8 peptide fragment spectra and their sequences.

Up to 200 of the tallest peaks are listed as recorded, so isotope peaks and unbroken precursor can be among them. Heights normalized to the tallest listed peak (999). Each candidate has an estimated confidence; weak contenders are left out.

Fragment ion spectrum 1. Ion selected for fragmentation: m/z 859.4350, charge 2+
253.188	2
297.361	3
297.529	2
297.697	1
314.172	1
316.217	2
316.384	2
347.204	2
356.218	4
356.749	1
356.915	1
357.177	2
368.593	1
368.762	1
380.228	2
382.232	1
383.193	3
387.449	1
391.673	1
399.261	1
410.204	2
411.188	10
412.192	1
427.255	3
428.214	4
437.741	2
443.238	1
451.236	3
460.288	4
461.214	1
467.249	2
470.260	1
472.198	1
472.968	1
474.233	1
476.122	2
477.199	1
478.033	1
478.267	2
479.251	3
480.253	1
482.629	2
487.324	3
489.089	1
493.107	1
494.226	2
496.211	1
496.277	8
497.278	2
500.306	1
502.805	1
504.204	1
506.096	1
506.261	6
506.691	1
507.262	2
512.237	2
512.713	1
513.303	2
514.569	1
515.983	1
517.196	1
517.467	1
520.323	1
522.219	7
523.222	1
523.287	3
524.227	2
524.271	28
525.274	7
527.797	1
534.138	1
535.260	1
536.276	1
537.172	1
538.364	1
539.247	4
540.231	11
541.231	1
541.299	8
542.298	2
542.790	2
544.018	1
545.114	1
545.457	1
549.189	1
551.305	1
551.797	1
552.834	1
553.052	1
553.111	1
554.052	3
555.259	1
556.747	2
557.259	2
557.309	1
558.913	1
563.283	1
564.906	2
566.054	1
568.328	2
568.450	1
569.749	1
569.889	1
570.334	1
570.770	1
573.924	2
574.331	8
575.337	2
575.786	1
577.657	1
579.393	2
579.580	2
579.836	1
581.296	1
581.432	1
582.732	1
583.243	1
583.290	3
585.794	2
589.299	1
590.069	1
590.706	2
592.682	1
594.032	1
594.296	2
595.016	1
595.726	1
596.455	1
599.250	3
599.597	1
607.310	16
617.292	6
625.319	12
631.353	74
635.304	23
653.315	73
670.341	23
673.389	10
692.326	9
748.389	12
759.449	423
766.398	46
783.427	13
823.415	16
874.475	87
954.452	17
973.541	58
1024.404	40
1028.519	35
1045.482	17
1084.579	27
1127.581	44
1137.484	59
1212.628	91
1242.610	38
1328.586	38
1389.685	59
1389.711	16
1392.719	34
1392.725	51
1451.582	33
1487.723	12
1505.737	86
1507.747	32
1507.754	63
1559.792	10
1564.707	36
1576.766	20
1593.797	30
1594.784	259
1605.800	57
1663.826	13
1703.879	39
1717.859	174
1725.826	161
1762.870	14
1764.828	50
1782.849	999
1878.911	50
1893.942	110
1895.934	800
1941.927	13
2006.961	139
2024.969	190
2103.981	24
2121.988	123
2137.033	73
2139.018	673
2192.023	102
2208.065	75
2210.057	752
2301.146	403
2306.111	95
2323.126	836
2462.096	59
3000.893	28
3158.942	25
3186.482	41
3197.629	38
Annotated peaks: y4 = 487.324, y6 = 673.389, y9 = 1028.519, y10 = 1127.581, y11 = 1242.610, y12 = 1389.685, y14 = 1559.792, b10 = 1045.482, p = 1717.859
Proposed peptide: SAGIFDVSHMGEVQIK, 0.90
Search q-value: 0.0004 | From protein: Multifunctional fusion protein (gcvTPA, Q186L1) | Location: 45-60 | Neutral mass: 1716.855 Da

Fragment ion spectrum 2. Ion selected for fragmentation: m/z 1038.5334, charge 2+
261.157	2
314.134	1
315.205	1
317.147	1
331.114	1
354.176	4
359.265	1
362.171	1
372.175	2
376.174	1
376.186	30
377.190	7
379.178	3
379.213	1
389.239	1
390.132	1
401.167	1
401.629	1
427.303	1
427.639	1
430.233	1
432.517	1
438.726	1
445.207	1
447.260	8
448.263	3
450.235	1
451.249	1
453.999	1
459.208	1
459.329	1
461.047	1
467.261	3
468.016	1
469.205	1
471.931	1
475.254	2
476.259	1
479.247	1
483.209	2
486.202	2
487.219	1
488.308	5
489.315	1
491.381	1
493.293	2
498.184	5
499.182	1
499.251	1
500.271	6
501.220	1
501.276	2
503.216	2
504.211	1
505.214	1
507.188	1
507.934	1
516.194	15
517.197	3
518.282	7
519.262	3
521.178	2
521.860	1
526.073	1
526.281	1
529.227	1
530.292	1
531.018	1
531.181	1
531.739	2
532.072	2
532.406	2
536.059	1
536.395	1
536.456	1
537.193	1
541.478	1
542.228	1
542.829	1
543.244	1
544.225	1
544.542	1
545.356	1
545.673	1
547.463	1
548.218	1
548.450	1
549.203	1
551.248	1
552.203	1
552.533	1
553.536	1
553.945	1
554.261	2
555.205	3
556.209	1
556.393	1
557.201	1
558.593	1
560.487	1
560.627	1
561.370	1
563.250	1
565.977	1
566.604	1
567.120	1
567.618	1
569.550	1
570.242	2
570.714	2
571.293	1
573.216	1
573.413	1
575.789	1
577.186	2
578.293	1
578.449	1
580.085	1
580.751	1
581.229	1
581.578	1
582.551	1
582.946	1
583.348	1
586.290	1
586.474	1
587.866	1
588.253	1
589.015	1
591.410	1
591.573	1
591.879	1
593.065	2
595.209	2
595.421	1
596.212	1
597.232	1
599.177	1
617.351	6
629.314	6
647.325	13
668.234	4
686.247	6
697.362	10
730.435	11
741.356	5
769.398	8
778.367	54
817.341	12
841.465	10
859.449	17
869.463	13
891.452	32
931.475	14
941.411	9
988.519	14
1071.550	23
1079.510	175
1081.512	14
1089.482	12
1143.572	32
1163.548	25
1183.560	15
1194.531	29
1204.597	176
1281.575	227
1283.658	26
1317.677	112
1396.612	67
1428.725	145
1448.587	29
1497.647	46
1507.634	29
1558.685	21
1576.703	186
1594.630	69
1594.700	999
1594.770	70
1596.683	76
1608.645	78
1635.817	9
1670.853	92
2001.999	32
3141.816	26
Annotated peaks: y3 = 359.265, y4 = 488.308, y5 = 617.351, y6 = 730.435, y8 = 988.519, y10 = 1204.597, y11 = 1317.677, y14 = 1670.853, y7-H2O = 841.465, y12-NH3 = 1428.725, b6-H2O = 741.356, y4 13C = 489.315
Proposed peptide: EYLPQQLSEEELEEIVK, 0.90
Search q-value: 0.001 | From protein: Aspartyl/glutamyl-tRNA amidotransferase subunit B-related (CD630_24460, F3Y610) | Location: 88-104 | Neutral mass: 2075.052 Da

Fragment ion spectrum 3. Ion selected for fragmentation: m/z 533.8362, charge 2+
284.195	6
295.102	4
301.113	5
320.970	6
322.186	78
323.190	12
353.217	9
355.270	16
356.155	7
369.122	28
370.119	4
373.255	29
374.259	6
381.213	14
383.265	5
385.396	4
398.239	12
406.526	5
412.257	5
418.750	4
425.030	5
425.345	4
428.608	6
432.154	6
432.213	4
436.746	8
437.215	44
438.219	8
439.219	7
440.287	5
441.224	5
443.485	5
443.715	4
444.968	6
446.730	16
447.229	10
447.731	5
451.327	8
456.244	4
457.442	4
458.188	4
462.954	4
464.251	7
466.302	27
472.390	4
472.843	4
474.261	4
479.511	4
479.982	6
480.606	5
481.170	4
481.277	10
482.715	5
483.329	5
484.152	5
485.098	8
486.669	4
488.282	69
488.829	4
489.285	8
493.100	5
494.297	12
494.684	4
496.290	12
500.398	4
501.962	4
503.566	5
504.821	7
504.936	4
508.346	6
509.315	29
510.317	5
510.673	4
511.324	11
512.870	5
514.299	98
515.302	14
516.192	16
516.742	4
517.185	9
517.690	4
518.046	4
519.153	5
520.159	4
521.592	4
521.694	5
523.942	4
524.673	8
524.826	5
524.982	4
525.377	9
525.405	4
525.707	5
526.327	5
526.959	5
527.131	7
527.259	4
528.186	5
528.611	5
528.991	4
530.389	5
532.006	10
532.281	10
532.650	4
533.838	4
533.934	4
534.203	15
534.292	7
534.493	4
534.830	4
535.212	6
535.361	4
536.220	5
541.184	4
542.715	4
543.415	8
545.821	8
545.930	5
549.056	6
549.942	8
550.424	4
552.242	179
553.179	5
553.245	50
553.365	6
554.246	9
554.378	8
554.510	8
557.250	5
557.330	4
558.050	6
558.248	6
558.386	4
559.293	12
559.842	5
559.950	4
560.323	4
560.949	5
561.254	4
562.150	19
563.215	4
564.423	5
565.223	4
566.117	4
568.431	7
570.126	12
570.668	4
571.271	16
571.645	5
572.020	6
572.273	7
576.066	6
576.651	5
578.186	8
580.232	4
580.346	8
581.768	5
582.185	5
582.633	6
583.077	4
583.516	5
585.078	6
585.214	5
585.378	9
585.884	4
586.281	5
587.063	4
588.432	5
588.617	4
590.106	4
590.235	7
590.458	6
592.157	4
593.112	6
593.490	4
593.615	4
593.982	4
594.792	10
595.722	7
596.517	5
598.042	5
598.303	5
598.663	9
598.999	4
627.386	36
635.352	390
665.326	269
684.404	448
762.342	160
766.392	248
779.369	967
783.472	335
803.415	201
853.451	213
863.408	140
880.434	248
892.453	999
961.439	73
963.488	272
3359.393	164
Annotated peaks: y5 = 514.299, y6 = 627.386, y7 = 684.404, y8 = 783.472, b3 = 284.195, b4 = 383.265, b5 = 440.287, b6 = 553.365, a4 = 355.270, a6 = 525.377, p-H2O++ = 524.826, p++ = 533.838, y5 13C = 515.302
Proposed peptide: LGIVGLPNVGK, 0.90
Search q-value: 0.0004 | From protein: Ribosome-binding ATPase YchF (ychF, Q182Z7) | Location: 3-13 | Neutral mass: 1065.658 Da

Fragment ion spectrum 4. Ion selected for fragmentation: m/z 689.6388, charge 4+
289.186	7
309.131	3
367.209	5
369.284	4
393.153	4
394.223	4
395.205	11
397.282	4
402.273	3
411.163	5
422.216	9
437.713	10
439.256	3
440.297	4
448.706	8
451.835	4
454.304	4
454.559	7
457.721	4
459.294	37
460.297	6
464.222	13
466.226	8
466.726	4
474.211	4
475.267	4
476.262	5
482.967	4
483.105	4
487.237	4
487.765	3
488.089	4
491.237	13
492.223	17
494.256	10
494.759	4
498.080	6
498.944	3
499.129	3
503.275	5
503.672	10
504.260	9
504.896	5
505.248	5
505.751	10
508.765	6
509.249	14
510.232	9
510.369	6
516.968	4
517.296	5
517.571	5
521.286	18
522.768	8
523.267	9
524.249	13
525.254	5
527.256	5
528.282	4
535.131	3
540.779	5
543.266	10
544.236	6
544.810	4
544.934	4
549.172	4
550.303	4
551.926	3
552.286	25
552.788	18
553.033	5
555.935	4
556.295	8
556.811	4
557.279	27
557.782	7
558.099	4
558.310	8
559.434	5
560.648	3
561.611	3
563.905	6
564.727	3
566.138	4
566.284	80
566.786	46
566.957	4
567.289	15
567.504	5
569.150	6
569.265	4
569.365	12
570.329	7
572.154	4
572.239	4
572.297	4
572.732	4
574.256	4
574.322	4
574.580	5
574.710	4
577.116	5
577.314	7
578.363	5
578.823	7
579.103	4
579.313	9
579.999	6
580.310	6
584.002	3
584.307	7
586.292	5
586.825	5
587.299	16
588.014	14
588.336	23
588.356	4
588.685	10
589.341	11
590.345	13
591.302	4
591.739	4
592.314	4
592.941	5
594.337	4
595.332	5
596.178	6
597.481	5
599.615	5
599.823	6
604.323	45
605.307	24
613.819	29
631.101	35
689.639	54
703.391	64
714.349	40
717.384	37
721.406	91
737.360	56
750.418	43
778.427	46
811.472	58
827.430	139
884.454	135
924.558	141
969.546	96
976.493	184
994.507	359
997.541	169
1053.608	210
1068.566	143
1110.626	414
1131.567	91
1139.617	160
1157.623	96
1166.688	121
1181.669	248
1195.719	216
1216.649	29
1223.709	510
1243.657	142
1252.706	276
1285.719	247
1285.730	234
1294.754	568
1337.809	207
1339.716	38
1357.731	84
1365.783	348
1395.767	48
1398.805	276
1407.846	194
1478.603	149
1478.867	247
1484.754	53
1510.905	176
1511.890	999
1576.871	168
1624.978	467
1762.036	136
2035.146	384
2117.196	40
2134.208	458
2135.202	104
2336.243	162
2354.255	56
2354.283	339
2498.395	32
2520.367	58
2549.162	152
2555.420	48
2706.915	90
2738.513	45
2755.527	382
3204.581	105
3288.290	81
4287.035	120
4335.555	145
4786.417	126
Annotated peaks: y3 = 289.186, y4 = 402.273, y5 = 459.294, y6 = 588.336, y7 = 717.384, y10++ = 558.310, y12 = 1285.719, y13 = 1398.805, y14 = 1511.890, y15 = 1624.978, y16 = 1762.036, y16+++ = 588.014, y19 = 2035.146, y20 = 2134.208, y23 = 2498.395, y24 = 2555.420, b4 = 395.205, b5 = 509.249, b7 = 721.406, b8 = 778.427, b10 = 994.507, b11 = 1131.567, b11++ = 566.284, b13 = 1357.731, b22 = 2354.255, y6-H2O = 570.329, y20-NH3 = 2117.196, b5-H2O = 491.237, b5-NH3 = 492.223, b6-H2O = 604.323, b6-NH3 = 605.307, b7-H2O = 703.391, b10-H2O = 976.493, b11-H2O++ = 557.279, b12-H2O++ = 613.819, b13-H2O = 1339.716, b22-H2O = 2336.243, b24-H2O = 2520.367, a4 = 367.209, p++++ = 689.639, p = 2755.527, internal GHN = 309.131, internal ILLG = 397.282, internal GSEH = 411.163, internal LGHN = 422.216, internal LREE = 528.282, y5 13C = 460.297, b11-H2O++ 13C = 557.782, b11++ 13C = 566.786, b11++ 13C2 = 567.289, y6 13C = 589.341, y20 13C = 2135.202
Proposed peptide: SLGHNIVGSEHILLGLLREEEGIAAK, 0.99
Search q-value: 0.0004 | From protein: Class III stress response-related ATPase, AAA+ superfamily (clpC, Q18CA9) | Location: 23-48 | Neutral mass: 2754.526 Da

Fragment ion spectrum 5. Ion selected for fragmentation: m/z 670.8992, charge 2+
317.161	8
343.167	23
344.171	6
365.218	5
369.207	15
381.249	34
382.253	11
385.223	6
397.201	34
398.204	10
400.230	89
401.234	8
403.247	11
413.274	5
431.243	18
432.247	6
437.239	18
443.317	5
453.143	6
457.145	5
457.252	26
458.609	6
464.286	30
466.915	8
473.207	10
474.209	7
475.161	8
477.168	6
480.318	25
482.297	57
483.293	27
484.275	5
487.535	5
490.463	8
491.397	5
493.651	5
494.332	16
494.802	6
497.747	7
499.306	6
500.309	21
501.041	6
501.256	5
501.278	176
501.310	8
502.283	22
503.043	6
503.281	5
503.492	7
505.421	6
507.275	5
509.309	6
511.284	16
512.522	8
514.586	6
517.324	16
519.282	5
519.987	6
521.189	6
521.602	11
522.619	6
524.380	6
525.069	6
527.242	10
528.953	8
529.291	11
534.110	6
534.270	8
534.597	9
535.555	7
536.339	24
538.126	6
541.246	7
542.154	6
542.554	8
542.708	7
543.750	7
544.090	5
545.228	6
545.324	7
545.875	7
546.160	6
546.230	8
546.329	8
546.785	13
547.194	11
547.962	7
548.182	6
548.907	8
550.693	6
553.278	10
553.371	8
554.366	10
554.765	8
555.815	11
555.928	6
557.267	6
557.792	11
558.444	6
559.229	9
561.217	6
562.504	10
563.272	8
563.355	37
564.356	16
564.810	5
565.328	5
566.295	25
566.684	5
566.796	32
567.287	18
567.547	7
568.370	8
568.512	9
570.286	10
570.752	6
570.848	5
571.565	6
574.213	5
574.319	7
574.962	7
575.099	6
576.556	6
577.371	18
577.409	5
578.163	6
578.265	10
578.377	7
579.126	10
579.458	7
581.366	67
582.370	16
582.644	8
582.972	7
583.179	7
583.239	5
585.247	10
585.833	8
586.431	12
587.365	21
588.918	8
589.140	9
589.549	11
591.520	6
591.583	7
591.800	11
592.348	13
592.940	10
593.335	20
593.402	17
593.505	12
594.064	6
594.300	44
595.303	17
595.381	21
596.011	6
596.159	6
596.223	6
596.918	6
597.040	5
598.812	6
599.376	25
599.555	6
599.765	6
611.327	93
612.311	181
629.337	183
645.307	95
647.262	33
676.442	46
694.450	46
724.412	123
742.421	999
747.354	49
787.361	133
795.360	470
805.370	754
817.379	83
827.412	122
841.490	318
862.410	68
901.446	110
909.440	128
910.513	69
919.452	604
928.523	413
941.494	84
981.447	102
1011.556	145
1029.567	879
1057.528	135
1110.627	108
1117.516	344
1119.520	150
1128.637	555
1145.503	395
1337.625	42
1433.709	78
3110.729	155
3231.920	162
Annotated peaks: y4 = 400.230, y5 = 501.278, y6 = 629.337, y7 = 742.421, y8 = 841.490, y9 = 928.523, y10 = 1029.567, y11 = 1128.637, b4 = 413.274, b5 = 500.309, b6 = 599.376, y6-H2O = 611.327, y6-NH3 = 612.311, y7-H2O = 724.412, y9-H2O = 910.513, y10-H2O = 1011.556, y11-H2O = 1110.627, y11-H2O++ = 555.815, b5-H2O = 482.297, b6-H2O = 581.366, b7-H2O = 694.450, internal QTPA = 398.204, y4 13C = 401.234, y5 13C = 502.283, y5 13C2 = 503.281, b6-H2O 13C = 582.370
Proposed peptide: VLVTSVLQTPAGR, 0.99
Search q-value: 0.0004 | From protein: Membrane protein (CD630_00290, Q18CB1) | Location: 344-356 | Neutral mass: 1339.784 Da

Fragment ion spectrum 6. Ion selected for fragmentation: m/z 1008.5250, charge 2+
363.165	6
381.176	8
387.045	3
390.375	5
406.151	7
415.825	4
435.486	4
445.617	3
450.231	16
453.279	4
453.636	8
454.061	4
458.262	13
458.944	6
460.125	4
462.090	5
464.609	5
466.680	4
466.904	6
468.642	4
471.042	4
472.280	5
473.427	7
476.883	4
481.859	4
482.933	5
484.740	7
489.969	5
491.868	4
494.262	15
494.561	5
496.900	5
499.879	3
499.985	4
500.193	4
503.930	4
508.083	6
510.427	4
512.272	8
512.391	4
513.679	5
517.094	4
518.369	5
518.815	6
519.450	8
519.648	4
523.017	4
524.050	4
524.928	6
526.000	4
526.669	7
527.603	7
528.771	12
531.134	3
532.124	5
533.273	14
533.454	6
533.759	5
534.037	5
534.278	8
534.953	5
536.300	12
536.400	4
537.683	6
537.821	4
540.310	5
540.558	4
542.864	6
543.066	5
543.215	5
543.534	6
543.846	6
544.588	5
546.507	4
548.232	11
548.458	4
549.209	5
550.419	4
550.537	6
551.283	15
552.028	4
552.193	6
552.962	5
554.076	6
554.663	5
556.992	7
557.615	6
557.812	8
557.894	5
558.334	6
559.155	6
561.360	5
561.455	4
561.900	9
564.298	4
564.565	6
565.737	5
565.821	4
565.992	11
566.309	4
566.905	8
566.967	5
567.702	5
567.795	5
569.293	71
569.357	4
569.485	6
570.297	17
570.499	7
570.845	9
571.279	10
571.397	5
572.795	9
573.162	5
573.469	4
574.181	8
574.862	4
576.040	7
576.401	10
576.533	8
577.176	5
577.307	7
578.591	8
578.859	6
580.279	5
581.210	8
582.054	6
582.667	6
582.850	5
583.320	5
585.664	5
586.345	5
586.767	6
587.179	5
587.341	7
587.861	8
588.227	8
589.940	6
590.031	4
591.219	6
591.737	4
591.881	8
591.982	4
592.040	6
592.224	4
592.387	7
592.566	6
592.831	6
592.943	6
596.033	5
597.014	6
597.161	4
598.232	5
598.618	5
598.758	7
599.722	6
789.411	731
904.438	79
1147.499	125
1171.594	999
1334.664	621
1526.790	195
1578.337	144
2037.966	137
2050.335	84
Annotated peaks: y4 = 450.231, y7 = 789.411, y8 = 904.438, y11 = 1171.594, y12 = 1334.664, b5 = 512.272, b6 = 569.293, y10-H2O++ = 528.771, b4-H2O = 381.176, b5-H2O = 494.262, b6-H2O = 551.283, b6 13C = 570.297
Proposed peptide: [Gln->pyro-Glu]-QISSLGIYPAVDPLESTSR, 0.90
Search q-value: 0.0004 | From protein: ATP synthase subunit beta (atpD, Q180W5) | Location: 328-346 | Neutral mass: 2015.035 Da

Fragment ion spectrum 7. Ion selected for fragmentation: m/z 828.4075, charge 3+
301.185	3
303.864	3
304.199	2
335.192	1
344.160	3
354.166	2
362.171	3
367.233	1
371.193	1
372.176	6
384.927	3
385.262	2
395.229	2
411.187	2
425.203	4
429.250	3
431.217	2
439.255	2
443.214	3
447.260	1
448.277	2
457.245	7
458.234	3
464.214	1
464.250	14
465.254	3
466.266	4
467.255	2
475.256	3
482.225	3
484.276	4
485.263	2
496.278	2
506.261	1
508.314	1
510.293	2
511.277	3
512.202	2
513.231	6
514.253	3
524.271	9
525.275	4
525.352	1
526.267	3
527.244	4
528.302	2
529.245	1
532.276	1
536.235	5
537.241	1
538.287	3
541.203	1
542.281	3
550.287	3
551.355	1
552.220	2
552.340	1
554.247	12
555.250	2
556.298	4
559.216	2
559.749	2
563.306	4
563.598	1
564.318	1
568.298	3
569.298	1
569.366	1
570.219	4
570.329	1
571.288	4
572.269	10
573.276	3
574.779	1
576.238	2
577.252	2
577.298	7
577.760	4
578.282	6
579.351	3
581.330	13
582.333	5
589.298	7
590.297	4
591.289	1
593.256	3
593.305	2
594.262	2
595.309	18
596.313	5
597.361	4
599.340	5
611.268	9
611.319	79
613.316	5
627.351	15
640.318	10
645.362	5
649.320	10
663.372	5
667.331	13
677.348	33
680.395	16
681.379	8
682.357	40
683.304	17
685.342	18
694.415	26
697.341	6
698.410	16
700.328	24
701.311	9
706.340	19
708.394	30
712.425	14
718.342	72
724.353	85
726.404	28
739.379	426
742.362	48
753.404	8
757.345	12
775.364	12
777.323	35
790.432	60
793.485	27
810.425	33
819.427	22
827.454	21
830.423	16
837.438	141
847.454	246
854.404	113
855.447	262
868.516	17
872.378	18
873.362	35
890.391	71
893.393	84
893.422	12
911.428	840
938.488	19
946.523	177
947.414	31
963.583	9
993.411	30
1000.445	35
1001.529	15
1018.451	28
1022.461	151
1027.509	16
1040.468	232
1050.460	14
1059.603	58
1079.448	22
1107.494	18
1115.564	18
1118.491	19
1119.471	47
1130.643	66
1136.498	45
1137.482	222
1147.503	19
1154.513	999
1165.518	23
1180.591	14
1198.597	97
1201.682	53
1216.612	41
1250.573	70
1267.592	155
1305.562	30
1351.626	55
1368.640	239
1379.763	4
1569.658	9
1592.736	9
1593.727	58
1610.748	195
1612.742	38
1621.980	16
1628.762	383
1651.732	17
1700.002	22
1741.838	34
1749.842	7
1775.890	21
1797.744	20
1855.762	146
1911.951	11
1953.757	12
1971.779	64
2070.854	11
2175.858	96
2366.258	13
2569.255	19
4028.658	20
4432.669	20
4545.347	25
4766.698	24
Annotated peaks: y3 = 301.185, y4 = 464.250, y5 = 611.319, y6 = 682.357, y7 = 739.379, y8 = 854.404, y9 = 911.428, y10 = 1040.468, y11 = 1154.513, y11++ = 577.760, y12 = 1267.592, y13 = 1368.640, y15 = 1628.762, y16 = 1741.838, y18 = 1911.951, b4 = 443.214, b6 = 685.342, b7 = 742.362, b8 = 855.447, b10 = 1115.564, b11 = 1216.612, y9-H2O = 893.422, y10-H2O = 1022.461, y11-H2O = 1136.498, y11-NH3 = 1137.482, y12-NH3 = 1250.573, y13-NH3 = 1351.626, y15-H2O = 1610.748, b4-H2O = 425.203, b5-H2O = 554.247, b6-H2O = 667.331, b7-H2O = 724.353, b8-H2O = 837.438, b11-H2O = 1198.597, a8 = 827.454, internal PYT-H2O = 344.160, internal LEE-H2O = 354.166, internal PYT = 362.171, internal LEE = 372.176, internal LPYT = 475.256, internal LEEL = 485.263, internal PYTIN = 589.298, internal PYTINE = 718.342, y4 13C = 465.254, b5-H2O 13C = 555.250, internal PYTIN 13C = 590.297
Proposed peptide: EALEELGLPYTINEGDGAFYGPK, 0.99
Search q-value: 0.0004 | From protein: Threonine--tRNA ligase (thrS, Q189B8) | Location: 441-463 | Neutral mass: 2482.201 Da

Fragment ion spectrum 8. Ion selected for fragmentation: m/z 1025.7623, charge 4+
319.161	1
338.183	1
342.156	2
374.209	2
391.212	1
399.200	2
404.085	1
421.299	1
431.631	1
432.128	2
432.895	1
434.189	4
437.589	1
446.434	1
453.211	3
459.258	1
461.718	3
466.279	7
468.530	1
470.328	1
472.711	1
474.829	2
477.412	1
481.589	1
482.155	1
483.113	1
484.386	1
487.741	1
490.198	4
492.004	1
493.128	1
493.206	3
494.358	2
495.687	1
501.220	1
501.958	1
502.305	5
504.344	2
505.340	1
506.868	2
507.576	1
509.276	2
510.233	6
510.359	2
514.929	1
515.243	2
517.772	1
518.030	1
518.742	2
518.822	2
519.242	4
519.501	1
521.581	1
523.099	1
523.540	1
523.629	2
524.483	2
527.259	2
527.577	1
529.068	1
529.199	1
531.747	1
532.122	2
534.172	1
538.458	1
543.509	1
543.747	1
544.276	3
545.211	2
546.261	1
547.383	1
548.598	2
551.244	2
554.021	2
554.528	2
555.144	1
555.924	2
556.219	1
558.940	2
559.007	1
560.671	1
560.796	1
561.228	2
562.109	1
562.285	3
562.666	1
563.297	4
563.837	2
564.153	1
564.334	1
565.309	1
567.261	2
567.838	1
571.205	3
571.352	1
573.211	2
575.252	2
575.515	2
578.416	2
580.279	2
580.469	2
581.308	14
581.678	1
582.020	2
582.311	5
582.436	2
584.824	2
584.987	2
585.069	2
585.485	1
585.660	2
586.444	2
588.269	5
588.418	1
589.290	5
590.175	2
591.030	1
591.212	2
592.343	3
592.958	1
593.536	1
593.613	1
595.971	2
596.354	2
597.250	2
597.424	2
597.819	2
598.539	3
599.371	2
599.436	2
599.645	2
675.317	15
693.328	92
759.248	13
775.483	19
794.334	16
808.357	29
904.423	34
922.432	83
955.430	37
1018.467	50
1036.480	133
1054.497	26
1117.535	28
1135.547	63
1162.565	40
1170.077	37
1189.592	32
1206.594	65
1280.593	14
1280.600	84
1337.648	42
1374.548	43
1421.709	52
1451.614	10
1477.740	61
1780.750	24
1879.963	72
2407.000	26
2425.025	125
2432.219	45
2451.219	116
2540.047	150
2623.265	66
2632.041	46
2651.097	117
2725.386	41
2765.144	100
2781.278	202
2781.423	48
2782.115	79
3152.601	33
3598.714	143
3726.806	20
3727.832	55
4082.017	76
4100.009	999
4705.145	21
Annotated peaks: y3 = 466.279, y4 = 581.308, y7 = 922.432, y7++ = 461.718, y8 = 1036.480, y8++ = 518.742, y9 = 1135.547, y10 = 1206.594, y13 = 1477.740, y28 = 3152.601, y32 = 3598.714, y33 = 3726.806, b3 = 374.209, b4 = 502.305, b11 = 1337.648, b16 = 1879.963, b21 = 2451.219, b23 = 2623.265, y4-H2O = 563.297, y6-NH3 = 808.357, y7-H2O = 904.423, y7-NH3++ = 453.211, y8-H2O = 1018.467, y8-NH3++ = 510.233, y9-H2O = 1117.535, p = 4100.009, y4 13C = 582.311, y33 13C = 3727.832
Proposed peptide: YPLKDSEDFLEIATTRPETMIGDTGIAVNPEDDRYK, 0.90
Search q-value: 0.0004 | From protein: Valine--tRNA ligase (valS, Q180A1) | Location: 207-242 | Neutral mass: 4099.020 Da

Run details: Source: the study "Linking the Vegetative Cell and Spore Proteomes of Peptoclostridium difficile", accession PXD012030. The sample derives from Clostridioides difficile 630. Recorded for this sample: strain: 630; method: 15N metabolic labelling; ZIC-HILIC fractionation; nanoLC FT-ICR MS/MS. Proteins were subjected to digestion with trypsin.